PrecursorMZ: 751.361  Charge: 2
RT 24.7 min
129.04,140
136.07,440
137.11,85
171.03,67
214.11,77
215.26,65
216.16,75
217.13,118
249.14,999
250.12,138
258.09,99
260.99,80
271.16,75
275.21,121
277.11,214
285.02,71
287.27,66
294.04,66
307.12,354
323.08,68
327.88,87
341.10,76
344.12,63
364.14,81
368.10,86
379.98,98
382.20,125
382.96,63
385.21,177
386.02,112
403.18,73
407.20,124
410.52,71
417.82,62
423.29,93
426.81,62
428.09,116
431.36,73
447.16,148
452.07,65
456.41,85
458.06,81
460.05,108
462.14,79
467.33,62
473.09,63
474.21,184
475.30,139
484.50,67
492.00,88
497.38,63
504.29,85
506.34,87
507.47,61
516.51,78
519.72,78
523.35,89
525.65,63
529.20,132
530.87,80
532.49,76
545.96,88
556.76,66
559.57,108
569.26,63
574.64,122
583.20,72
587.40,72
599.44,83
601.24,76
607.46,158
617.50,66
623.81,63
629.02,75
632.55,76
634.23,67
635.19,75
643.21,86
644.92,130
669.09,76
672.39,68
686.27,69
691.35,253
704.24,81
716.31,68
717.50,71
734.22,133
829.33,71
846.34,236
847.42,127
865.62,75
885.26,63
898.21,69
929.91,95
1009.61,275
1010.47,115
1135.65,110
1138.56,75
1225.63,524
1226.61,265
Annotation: y2 +QK 275.21; y3 +Q 403.18; y4 +A 474.21; y5 +L 587.40; y8 +GSD 846.34; y9 +Y 1009.61; y10 +E 1138.56; y11 +S 1225.63; b2 +YI 277.11; b3 +S 364.14; y1-H2O 129.04; y2-NH3 258.09; y3-H2O 385.21; y5-H2O 569.26; y8-NH3 829.33; a2 249.14; y8 isotope 847.42; y11 isotope 1226.61
Plausible peptides:
- YISEYGSDLAQQK (99%)
PTMs: none
Calculated mass: 1500.7096 Da
Matched intensity: 33%
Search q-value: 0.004
Protein match: Pyrophosphate--fructose 6-phosphate 1-phosphotransferase (pfp, B8I4R1)
Position in protein: 254-266

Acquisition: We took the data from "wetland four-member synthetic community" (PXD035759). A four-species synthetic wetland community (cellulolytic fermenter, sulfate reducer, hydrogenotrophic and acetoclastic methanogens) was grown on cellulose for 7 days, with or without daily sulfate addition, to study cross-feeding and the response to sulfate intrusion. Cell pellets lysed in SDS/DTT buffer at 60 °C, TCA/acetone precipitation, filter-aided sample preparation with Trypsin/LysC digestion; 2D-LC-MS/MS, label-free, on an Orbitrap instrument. The sample: organism: Ruminiclostridium cellulolyticum + Desulfovibrio vulgaris + Methanospirillum hungatei + Methanosaeta concilii; strain: H10 + Hildenborough + JF-1 + GP6; material: cells (quad-culture cell pellet); medium: modified VM medium with 10 g/L cellulose. Enzyme used for proteolysis: trypsin. Fragmentation by HCD; spectra measured on LTQ Orbitrap Elite. The fragment scans are low resolution (about ±0.5 m/z).